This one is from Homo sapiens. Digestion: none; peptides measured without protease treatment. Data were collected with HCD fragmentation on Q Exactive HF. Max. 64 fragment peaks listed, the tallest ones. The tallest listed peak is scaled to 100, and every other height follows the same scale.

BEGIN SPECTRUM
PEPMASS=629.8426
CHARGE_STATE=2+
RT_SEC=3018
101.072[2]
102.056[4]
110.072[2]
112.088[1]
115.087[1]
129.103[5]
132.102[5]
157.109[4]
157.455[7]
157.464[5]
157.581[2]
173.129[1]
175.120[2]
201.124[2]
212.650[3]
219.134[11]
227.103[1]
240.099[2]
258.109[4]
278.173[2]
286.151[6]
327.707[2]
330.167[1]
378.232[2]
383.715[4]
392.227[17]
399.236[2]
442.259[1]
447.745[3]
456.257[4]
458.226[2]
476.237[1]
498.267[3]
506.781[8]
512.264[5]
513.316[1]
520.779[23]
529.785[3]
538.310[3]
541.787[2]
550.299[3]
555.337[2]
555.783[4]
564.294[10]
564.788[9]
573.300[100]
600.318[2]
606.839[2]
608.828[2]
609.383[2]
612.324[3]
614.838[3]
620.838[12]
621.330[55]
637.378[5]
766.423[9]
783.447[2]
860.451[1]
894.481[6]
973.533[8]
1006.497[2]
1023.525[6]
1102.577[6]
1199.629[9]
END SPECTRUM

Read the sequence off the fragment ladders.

The precursor, m/z 629.8426 with charge state 2+, has neutral mass 1257.671 Da.

y ions in order from the C-terminus, measured from water plus a proton (19.018):
y1 132.102: +113.084 = L/I
y2 219.134: +87.032 = S
y4 476.237: +257.103 = possibly A + W, or E + Q
y 860.451: +384.214 = unidentified residues
y 973.533: +113.082 = L/I
y 1102.577: +129.044 = E
End of the y ladder to MH+: 156.10 = R

b series, N-terminal end first, starting from the mass of a proton (1.007):
b2 286.151: +285.144 = possibly E + R, or V + W
b3 399.236: +113.085 = L/I
b4 555.337: +156.101 = R
b6 783.447: +228.110 = possibly D + L/I, or E + V, or M + P

Combined: RELR[228.110 Da][257.103 Da]SL. These steps give only the mass of each gap. Read L as L or I.

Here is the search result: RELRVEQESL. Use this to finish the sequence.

228.110 = VE (calculated 228.111)
257.103 = QE (calculated 257.101)
The peptide's calculated mass is 1257.668 Da.

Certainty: 99%
Fragment matches: Q immonium 101.072, E immonium 102.056, R-NH3 immonium 112.088, y1 132.102, y2-H2O 201.124, y2 219.134, EQ-H2O internal 240.099, EQ internal 258.109, b2 286.151, b5^2 327.707, y3-H2O 330.167, b6-NH3^2 383.715, b6^2 392.227, b3 399.236, b7-NH3^2 447.745, b7^2 456.257, y4-H2O 458.226, y4 476.237, b8-NH3^2 512.264, b8^2 520.779, b4-NH3 538.310, b4 555.337, b9-NH3^2 555.783, b9^2 564.294, p-H2O^2 620.838, p-NH3^2 621.330, b5-NH3 637.378, b6-NH3 766.423, b6 783.447, y7 860.451, b7-NH3 894.481, y8 973.533, b8-NH3 1023.525, y9 1102.577